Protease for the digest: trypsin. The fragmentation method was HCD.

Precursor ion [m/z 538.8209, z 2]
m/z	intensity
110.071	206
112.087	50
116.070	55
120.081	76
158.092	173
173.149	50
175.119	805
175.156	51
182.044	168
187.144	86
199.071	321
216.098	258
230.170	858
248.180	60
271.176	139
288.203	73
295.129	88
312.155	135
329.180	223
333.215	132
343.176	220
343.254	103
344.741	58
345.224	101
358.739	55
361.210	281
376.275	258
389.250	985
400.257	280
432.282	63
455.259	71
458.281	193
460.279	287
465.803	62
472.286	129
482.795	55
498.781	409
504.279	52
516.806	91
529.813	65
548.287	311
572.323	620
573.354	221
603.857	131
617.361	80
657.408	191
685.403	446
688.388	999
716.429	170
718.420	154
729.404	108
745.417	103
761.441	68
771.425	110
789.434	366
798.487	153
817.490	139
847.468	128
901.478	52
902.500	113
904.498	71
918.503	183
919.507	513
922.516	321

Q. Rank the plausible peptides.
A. {"(tmt)-MVLDTLR": "99%"}

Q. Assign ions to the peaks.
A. b4 688.388 | y3 389.250 | intact tag 230.170 | y1 175.119 | b5 789.434 | b2 460.279 | b1 361.210 | y1-NH3 158.092 | y6 716.429 | y2-NH3 271.176 | a1 333.215 | b5-H2O 771.425 | y5 617.361 | y2 288.203 | a5 761.441 | precursor-H2O++ 529.813 | a2 432.282 | y4 504.279 | immonium R-NH3 112.087

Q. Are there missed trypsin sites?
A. There are none.